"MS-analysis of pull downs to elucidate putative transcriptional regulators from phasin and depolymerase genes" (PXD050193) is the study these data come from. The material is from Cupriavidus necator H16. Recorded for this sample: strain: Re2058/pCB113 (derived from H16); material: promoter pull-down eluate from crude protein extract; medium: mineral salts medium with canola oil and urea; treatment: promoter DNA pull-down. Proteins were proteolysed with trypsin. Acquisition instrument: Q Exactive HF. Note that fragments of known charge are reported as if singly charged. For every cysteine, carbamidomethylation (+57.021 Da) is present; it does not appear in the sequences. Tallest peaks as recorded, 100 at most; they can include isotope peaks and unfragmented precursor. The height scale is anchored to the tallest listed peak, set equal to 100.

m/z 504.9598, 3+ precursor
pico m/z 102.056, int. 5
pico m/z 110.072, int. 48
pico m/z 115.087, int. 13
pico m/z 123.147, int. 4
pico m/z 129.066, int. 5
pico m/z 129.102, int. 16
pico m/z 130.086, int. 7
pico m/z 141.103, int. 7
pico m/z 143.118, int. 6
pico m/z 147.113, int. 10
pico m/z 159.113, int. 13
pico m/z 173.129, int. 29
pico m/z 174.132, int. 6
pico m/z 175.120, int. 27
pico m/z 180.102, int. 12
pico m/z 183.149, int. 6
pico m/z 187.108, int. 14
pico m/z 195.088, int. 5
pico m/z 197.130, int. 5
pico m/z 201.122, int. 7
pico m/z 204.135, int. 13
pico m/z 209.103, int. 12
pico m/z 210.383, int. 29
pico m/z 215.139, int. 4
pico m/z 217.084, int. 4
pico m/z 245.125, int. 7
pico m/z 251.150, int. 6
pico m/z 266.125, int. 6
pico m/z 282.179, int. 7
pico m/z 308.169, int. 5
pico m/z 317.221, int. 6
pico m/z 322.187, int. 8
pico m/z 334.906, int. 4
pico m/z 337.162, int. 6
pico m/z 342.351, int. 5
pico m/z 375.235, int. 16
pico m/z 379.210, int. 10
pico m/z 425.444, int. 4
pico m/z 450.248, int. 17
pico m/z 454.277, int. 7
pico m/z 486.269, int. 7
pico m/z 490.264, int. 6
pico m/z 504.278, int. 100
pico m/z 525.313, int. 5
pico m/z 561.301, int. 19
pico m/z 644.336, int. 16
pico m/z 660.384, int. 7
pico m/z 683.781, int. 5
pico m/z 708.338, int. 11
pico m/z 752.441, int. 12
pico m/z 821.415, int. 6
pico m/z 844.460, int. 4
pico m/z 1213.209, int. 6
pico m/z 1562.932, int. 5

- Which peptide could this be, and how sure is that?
  IGHAAPLTGGIAHLGK
ID confidence: confident

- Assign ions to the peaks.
  imm(H) 110.072 | y1-H2O+ 129.102 | y1-NH3+ 130.086 | a2+ 143.118 | y1+ 147.113 | y3++ 159.113 | y2-NH3+ 187.108 | y2+ 204.135 | internal GHA 266.125 | internal APL 282.179 | b3+ 308.169 | y3+ 317.221 | internal IAH 322.187 | internal GHAA 337.162 | b4+ 379.210 | b5+ 450.248 | y4+ 454.277 | y5+ 525.313 | b7+ 660.384 | y8+ 752.441

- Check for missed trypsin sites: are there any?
  Zero.

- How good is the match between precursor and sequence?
  That is an error of +0.2 ppm, since the calculated m/z is 504.9597.